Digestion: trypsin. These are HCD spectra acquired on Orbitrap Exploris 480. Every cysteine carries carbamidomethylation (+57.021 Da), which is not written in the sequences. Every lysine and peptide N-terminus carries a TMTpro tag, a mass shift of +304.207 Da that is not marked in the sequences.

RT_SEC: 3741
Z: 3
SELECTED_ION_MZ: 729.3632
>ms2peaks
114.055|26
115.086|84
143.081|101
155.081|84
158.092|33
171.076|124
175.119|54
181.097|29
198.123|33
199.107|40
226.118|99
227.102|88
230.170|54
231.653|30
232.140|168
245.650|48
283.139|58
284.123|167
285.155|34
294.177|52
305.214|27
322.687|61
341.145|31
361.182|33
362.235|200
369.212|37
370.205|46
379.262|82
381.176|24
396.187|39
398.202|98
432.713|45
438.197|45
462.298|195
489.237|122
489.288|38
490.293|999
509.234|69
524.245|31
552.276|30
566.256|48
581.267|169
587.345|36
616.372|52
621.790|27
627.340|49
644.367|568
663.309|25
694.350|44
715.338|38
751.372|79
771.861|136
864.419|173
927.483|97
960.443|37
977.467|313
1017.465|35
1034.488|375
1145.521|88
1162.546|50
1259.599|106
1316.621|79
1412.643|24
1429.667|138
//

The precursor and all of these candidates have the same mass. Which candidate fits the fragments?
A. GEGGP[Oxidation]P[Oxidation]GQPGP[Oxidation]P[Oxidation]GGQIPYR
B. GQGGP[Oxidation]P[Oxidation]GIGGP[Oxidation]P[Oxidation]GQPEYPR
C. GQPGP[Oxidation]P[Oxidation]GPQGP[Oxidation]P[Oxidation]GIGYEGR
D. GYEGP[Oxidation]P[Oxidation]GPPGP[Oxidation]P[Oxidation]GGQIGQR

Select C (GQPGP[Oxidation]P[Oxidation]GPQGP[Oxidation]P[Oxidation]GIGYEGR).

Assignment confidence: strong
What each peak is: 143.081 = int. GP[Oxidation]-28, 155.081 = int. PG, 158.092 = y1-17, 171.076 = int. GP[Oxidation], 175.119 = y1, 181.097 = y3^2, 198.123 = int. QP-28, 199.107 = int. P[Oxidation]P[Oxidation]-28, 226.118 = int. QP, 227.102 = int. P[Oxidation]P[Oxidation], 232.140 = y2, 283.139 = int. QPG, 284.123 = int. GP[Oxidation]P[Oxidation], 305.214 = tag ion, 341.145 = int. GP[Oxidation]P[Oxidation]G, 361.182 = y3, 362.235 = b1, 381.176 = int. PGP[Oxidation]P[Oxidation], 396.187 = int. QPGP[Oxidation], 432.713 = y8^2, 438.197 = int. PGP[Oxidation]P[Oxidation]G, 462.298 = a2, 489.237 = y9^2, 490.293 = b2, 509.234 = y10-17^2, 524.245 = y4, 566.256 = int. P[Oxidation]P[Oxidation]GPQG, 581.267 = y5, 587.345 = b3, 616.372 = a4, 621.790 = y12-17^2, 627.340 = b4-17, 644.367 = b4, 694.350 = y6, 715.338 = y14^2, 751.372 = y7, 771.861 = y15^2, 864.419 = y8, 927.483 = b7, 960.443 = y9-17, 977.467 = y9, 1017.465 = y10-17, 1034.488 = y10, 1145.521 = y11-17, 1162.546 = y11, 1259.599 = y12, 1316.621 = y13, 1412.643 = y14-17, 1429.667 = y14